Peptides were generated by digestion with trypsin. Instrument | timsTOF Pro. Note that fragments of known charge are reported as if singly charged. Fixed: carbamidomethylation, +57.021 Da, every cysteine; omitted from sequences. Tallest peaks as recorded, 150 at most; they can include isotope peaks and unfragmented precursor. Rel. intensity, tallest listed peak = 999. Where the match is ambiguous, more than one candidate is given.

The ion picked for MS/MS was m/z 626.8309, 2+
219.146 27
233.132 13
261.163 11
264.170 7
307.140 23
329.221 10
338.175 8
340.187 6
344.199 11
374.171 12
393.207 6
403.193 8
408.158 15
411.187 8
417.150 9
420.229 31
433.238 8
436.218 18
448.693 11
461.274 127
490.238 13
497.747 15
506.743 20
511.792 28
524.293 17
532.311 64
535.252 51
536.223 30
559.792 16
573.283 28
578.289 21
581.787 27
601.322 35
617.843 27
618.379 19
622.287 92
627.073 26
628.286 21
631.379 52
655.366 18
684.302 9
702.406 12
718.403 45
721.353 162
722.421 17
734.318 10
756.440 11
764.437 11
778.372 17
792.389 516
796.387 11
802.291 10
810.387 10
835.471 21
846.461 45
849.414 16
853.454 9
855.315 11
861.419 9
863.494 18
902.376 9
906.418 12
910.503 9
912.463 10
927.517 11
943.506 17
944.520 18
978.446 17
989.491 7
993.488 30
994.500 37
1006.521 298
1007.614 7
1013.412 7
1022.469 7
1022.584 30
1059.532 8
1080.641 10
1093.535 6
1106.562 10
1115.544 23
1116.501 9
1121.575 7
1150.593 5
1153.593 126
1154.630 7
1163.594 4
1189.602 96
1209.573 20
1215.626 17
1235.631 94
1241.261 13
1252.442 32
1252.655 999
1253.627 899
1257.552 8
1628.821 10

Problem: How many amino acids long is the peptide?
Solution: 10 amino acid residues.

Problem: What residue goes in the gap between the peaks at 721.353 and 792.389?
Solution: The interval measures 71.036 and matches alanine (A), residue mass 71.037.

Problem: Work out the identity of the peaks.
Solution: 307.140 is y2, 420.229 is y3, 535.252 is y4, 622.287 is y5, 721.353 is y6, 792.389 is y7, 1006.521 is y8, 1153.593 is y9, 461.274 is b3, 532.311 is b4, 631.379 is b5, 718.403 is b6, 1106.562 is b9, 989.491 is y8-NH3, 219.146 is a2, 1252.655 is precursor

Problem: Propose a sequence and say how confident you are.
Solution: VFK(hib)AVSDICK [high, 90%]

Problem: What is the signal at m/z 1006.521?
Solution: That peak, m/z 1006.521, is y8: the last 8 residues (KAVSDICK), charge 1+.

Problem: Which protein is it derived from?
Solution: Fermitin family homolog 2 (Fermt2, Q8CIB5), residues 119 to 128.